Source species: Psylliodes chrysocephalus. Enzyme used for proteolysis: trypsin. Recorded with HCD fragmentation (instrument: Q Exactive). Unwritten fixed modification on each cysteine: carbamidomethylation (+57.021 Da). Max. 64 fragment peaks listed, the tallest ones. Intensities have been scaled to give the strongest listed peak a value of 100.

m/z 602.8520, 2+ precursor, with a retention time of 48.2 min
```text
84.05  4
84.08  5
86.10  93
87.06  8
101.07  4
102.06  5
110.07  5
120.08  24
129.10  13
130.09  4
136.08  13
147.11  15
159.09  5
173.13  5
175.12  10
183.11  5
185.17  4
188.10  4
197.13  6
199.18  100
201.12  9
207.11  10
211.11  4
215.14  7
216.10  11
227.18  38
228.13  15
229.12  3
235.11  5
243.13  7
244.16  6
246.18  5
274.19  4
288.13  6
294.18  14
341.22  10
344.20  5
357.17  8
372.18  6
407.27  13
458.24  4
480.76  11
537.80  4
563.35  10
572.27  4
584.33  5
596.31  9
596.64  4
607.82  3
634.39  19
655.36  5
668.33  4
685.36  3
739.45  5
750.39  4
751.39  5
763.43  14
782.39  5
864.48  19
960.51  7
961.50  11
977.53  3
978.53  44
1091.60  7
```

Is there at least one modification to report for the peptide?
The answer is no.

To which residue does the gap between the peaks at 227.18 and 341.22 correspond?
gap=114.04; residue=asparagine (N); residue mass=114.04

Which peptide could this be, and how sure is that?
LLNTEAGVLFK (0.99)

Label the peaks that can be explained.
84.05 -> immonium E-18, 84.08 -> immonium K-17, 86.10 -> immonium L/I, 87.06 -> immonium N, 102.06 -> immonium E, 120.08 -> immonium F, 129.10 -> y1-18, 130.09 -> y1-17, 147.11 -> y1, 188.10 -> NT-28 internal, 199.18 -> a2, 216.10 -> NT internal, 227.18 -> b2, 228.13 -> LN internal, 294.18 -> y2, 341.22 -> b3, 407.27 -> y3, 480.76 -> y9-18(2+), 563.35 -> y5, 634.39 -> y6, 763.43 -> y7, 864.48 -> y8, 960.51 -> y9-18, 961.50 -> y9-17, 978.53 -> y9, 1091.60 -> y10

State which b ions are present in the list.
b2 and b3.

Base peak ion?
m/z 199.18 is a2: the first 2 residues (LL), charge 1+, minus CO.